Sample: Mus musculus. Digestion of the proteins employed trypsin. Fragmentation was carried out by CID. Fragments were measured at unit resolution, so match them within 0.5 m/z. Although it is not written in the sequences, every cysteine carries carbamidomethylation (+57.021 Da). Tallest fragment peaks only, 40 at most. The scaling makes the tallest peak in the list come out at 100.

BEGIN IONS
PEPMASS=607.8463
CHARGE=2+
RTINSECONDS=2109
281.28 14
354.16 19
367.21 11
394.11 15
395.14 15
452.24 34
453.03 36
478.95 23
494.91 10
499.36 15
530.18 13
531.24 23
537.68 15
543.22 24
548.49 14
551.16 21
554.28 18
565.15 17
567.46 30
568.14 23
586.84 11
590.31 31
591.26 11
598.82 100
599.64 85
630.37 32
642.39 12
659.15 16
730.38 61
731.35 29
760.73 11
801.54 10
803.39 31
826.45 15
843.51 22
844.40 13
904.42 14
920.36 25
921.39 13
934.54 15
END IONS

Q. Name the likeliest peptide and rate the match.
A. EELLAQHLAGK(+6), secure

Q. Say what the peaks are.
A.
y(3): 281.28
b(3)-H2O: 354.16
y(4): 394.11
y(9)^2: 478.95
y(5): 531.24
y(10)^2: 543.22
precursor-H2O^2: 598.82
y(6): 659.15
y(7): 730.38
y(7)+i: 731.35
b(7)-H2O: 803.39
y(8)-NH3: 826.45
y(8): 843.51
y(8)+i: 844.40
b(8): 934.54

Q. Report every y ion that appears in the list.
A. y3, y4, y5, y6, y7, y8, y9 and y10.